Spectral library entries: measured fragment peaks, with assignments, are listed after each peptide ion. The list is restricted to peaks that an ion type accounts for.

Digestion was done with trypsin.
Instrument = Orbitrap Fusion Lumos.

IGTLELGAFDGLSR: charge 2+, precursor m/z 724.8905
120.080: 1.3 (imm(F))
131.081: 1.2 (int. GT-CO)
143.117: 1.6 (a2)
159.075: 2.2 (int. GT)
171.112: 8.2 (b2)
175.119: 5.6 (y1)
187.144: 7.2 (int. TL-CO)
197.127: 3.0 (int. TL-H2O)
215.138: 8.7 (int. TL)
225.122: 1.2 (int. LE-H2O)
242.150: 2.1 (int. LGA)
243.133: 10.8 (int. LE)
244.165: 2.0 (a3)
245.125: 2.0 (y2-NH3)
254.149: 22.2 (b3-H2O)
262.150: 2.7 (y2)
272.160: 19.3 (b3)
300.155: 1.2 (int. ELG)
326.169: 3.2 (int. TLE-H2O)
344.181: 4.0 (int. TLE)
356.217: 2.4 (int. LEL)
357.248: 4.5 (a4)
367.232: 4.2 (b4-H2O)
385.244: 2.4 (b4)
401.202: 9.2 (int. GTLE)
432.255: 38.4 (y4)
486.294: 3.2 (a5)
496.276: 11.1 (b5-H2O)
514.285: 7.0 (b5)
547.283: 6.3 (y5)
609.359: 1.8 (b6-H2O)
694.352: 19.6 (y6)
715.884: 1.0 (precursor-H2O^2+)
765.387: 17.9 (y7)
804.399: 1.4 (y8-H2O)
822.408: 100.0 (y8)
917.483: 1.2 (y9-H2O)
918.470: 1.4 (y9-NH3)
935.491: 70.9 (y9)
1046.523: 7.9 (y10-H2O)
1064.534: 50.3 (y10)
1177.615: 13.1 (y11)
1278.663: 3.5 (y12)
Chance of being right: 0.99

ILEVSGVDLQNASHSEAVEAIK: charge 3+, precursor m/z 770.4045
102.055: 4.4 (imm(E))
129.102: 11.5 (y1-H2O)
130.086: 8.5 (y1-NH3)
147.113: 19.9 (y1)
199.180: 100.0 (a2)
201.123: 20.9 (int. EV-CO)
215.139: 10.0 (int. LE-CO)
226.120: 3.7 (int. VSG-H2O)
227.175: 78.4 (b2)
229.118: 10.6 (int. EV)
243.134: 24.2 (int. LE)
244.131: 7.6 (int. VSG)
260.196: 14.6 (y2)
272.124: 12.4 (int. GVD)
331.233: 18.3 (y3)
342.200: 9.3 (int. LEV)
356.217: 51.7 (b3)
359.155: 21.3 (int. SGVD)
373.171: 6.0 (int. EVSG)
460.276: 18.6 (y4)
559.347: 6.5 (y5)
630.381: 9.5 (y6)
759.428: 6.1 (y7)
797.890: 3.8 (y15-NH3^2+)
846.453: 20.9 (y8)
983.515: 19.9 (y9)
1033.021: 4.1 (y20-H2O^2+)
1070.547: 34.7 (y10)
1141.584: 20.2 (y11)
1255.626: 41.6 (y12)
1365.666: 10.2 (y13-H2O)
1366.661: 12.5 (y13-NH3)
1383.691: 22.8 (y13)
1496.769: 24.8 (y14)
1611.797: 36.8 (y15)
1710.859: 10.2 (y16)
1750.859: 6.6 (b17)
1767.886: 36.3 (y17)
1837.898: 15.2 (y18-NH3)
1854.915: 72.6 (y18)
1935.962: 4.7 (y19-H2O)
1953.982: 29.7 (y19)
2066.011: 12.2 (y20-NH3)
2083.028: 21.0 (y20)
2196.098: 5.2 (y21)
Chance of being right: 0.99

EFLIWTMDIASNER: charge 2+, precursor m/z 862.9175
120.080: 5.8 (imm(F))
159.091: 5.5 (imm(W))
175.118: 9.5 (y1)
249.122: 35.6 (a2)
259.107: 9.0 (b2-H2O)
277.118: 64.8 (b2)
304.159: 3.2 (y2)
372.188: 12.0 (b3-H2O)
390.201: 30.8 (b3)
505.235: 6.3 (y4)
576.276: 13.6 (y5)
689.358: 32.4 (b5)
804.384: 11.2 (y7)
935.426: 26.1 (y8)
1036.471: 65.6 (b8)
1204.537: 7.4 (y10-H2O)
1222.547: 100.0 (y10)
1335.623: 20.0 (y11)
Chance of being right: 0.99